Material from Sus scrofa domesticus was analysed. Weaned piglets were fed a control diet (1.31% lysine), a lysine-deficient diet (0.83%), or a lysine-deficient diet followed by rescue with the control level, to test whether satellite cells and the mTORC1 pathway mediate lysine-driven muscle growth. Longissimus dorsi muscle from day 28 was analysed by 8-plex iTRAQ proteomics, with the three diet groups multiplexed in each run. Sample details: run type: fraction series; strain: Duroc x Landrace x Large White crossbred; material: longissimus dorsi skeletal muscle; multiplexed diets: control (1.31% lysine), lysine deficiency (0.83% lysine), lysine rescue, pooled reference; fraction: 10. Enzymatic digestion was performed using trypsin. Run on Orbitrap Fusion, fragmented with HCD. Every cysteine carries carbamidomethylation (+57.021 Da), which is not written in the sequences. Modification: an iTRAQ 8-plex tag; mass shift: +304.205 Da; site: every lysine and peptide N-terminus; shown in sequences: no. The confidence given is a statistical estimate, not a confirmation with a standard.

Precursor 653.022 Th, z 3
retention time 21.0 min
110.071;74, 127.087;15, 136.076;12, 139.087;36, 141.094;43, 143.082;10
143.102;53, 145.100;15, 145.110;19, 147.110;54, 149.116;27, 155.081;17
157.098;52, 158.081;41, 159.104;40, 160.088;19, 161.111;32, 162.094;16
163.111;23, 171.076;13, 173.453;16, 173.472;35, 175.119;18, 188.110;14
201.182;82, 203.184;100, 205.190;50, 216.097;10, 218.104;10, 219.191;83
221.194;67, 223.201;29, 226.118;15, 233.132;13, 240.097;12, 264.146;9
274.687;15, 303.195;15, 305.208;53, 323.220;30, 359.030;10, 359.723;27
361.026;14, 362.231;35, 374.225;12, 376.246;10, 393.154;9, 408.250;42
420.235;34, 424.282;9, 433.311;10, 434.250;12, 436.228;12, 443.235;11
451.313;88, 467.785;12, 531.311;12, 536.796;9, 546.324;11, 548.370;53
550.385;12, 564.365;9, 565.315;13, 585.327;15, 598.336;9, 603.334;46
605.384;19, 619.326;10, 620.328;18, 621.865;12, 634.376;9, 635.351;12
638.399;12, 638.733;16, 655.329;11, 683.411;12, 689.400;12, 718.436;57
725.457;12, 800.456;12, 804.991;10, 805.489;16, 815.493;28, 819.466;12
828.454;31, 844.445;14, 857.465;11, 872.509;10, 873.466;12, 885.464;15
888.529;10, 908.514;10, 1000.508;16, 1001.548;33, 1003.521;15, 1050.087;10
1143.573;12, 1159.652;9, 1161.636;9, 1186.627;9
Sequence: GPSGPQGP[Oxidation]SGPP[Oxidation]GPK
Certainty: 0.75
Other possibilities: none
Peak assignments:
274.687: y2(2+)
303.195: y3(2+)
359.723: y4(2+)
362.231: b1
408.250: y5(2+)
451.313: y1
536.796: y8(2+)
546.324: b3
548.370: y2
565.315: y9(2+)
585.327: b4-H2O
603.334: b4
605.384: y3
620.328: y10-H2O(2+)
718.436: y4
800.456: a6
815.493: y5
828.454: b6
872.509: y6
885.464: b7